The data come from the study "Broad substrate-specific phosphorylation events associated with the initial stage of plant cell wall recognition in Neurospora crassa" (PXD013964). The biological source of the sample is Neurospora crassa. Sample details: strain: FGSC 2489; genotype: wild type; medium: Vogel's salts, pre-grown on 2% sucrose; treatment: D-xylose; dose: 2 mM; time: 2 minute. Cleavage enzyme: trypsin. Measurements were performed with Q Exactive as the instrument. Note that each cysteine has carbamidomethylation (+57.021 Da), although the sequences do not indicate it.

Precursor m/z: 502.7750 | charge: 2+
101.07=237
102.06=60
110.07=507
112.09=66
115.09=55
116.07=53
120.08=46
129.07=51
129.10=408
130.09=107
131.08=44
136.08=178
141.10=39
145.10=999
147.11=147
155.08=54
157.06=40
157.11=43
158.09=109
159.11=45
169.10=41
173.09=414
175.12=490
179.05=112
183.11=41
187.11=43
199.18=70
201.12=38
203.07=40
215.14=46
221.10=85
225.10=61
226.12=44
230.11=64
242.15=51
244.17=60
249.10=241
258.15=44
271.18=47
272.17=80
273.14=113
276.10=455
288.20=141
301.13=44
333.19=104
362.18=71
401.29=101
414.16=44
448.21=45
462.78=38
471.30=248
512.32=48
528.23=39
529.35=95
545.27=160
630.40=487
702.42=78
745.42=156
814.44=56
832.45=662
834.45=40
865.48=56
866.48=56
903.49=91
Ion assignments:
175.12	y1
288.20	y2
401.29	y3
529.35	y4
630.40	y5
745.42	y6
832.45	y7
903.49	y8
173.09	b2
157.11	y1-H2O
158.09	y1-NH3
271.18	y2-NH3
512.32	y4-NH3
814.44	y7-H2O
155.08	b2-H2O
145.10	a2
203.07	int SD
230.11	int TQ
242.15	int QL
101.07	immonium Q
112.09	immonium R-NH3
Interpretation: TASDTQLIR [confident, 99%]
Chemical formula: C41H73N13O16
Error: +5.6 ppm
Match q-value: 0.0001
Taxon: Neurospora crassa
Residues whose order the peaks leave open: none